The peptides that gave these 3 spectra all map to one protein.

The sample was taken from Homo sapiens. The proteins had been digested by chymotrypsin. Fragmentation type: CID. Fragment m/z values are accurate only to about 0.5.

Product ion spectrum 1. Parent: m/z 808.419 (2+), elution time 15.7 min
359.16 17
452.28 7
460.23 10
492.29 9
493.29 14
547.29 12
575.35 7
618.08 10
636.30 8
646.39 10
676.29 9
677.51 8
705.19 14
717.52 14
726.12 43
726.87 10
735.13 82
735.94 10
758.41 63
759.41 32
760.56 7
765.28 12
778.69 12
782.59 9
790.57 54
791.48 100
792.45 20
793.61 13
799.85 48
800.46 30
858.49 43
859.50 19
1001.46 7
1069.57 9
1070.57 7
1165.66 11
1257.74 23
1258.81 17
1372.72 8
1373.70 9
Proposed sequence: SRDKKNEPNPQRF 99%
Assignments: 758.41 is y6+ | 799.85 is prec-H2O++ | 726.12 is b12++ | 858.49 is b7+ | 759.41 is y6+ isotope | 1257.74 is y10+ | 859.50 is b7+ isotope | 1258.81 is y10+ isotope | 359.16 is b3+ | 547.29 is y4+ | 1069.57 is b9+ | 492.29 is y8-H2O++ | 1373.70 is y11+ isotope | 1372.72 is y11+ | 1001.46 is y8+ | 1070.57 is b9+ isotope

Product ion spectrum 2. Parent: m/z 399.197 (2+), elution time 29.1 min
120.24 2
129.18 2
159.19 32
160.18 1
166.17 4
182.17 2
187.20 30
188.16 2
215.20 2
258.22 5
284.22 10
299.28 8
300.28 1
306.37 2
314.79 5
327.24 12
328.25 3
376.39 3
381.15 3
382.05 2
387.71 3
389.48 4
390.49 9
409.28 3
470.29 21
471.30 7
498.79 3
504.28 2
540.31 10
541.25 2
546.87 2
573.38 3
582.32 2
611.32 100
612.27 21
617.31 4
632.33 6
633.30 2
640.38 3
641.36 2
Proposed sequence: SVAMDKF 99%
Assignments: 611.32 is y5+ | 159.19 is a2+ | 187.20 is b2+ | 612.27 is y5+ isotope | 540.31 is y4+ | 390.49 is prec-H2O++ | 632.33 is b6+ | 258.22 is b3+ | 166.17 is y1+ | 409.28 is y3+ | 541.25 is y4+ isotope | 633.30 is b6+ isotope | 504.28 is b5+

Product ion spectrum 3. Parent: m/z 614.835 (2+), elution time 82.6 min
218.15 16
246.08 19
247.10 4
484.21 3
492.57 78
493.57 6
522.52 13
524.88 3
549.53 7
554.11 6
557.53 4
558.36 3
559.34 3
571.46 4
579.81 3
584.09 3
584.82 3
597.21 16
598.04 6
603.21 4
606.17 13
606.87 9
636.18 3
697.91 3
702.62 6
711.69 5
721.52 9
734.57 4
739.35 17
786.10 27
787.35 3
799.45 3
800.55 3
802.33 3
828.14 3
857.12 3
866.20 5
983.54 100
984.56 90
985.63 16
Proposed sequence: NMPVDLELVAK 99%
Assignments: 983.54 is y9+ | 492.57 is y9++ | 246.08 is b2+ | 218.15 is y2+ or a2+ | 606.17 is prec-H2O++ | 787.35 is y7+ | 559.34 is y5+ | 799.45 is b7+

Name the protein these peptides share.
Beta-1,4-galactosyltransferase 1 (B4GALT1, P15291).

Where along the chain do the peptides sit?
NMPVDLELVAK (146-156), SVAMDKF (270-276), SRDKKNEPNPQRF (344-356).

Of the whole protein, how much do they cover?
Coverage = 31/398 residues = 8%.